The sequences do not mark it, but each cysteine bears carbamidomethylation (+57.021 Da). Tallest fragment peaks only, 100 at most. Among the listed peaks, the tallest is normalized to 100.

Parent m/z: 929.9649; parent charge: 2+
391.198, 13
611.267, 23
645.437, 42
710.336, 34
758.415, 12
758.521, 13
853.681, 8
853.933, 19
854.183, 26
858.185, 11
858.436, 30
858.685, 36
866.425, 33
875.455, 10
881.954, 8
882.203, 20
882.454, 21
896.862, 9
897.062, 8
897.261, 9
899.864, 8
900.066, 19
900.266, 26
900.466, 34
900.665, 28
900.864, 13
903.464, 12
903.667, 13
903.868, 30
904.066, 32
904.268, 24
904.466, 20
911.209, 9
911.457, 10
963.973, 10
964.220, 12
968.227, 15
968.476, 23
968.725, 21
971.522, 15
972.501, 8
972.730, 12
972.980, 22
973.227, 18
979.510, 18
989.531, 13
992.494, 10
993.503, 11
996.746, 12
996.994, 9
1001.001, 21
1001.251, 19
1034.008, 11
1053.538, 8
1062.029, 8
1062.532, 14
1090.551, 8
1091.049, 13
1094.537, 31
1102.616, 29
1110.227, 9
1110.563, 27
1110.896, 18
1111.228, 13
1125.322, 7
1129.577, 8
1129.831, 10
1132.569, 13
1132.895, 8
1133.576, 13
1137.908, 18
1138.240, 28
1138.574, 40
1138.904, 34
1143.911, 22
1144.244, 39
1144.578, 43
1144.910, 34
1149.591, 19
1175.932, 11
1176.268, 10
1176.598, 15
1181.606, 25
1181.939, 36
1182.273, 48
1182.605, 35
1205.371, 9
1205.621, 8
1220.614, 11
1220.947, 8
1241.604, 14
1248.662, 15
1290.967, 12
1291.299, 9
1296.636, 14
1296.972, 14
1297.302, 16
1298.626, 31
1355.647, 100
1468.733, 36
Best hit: YNIIGGFDLGVVSDDFK
How sure: 99%
Other contenders: nothing close
Modified residues: none
Molecular formula: C86H127N19O27
Calculated monoisotopic mass: 1857.9149 Da
Bond coverage: 9 of 16
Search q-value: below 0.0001
Taxon: Staphylococcus aureus
Precursor neutral mass: 1857.915 Da
Matched peaks:
- 391.198: b3
- 611.267: y5
- 710.336: y6
- 866.425: y8
- 979.510: y9
- 993.503: b9
- 1094.537: y10
- 1132.569: b11-17
- 1133.576: b11-17 13C
- 1149.591: b11
- 1241.604: y11
- 1248.662: b12
- 1298.626: y12
- 1355.647: y13
- 1468.733: y14

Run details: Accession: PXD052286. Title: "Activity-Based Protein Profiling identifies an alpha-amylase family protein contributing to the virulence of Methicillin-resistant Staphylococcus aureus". Taxonomy: Staphylococcus aureus. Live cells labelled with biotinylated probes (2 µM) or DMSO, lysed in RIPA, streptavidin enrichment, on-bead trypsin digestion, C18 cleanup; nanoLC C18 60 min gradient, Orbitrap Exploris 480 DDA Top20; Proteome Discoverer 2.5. Protease for the digest: trypsin. Method used for fragmentation: CID.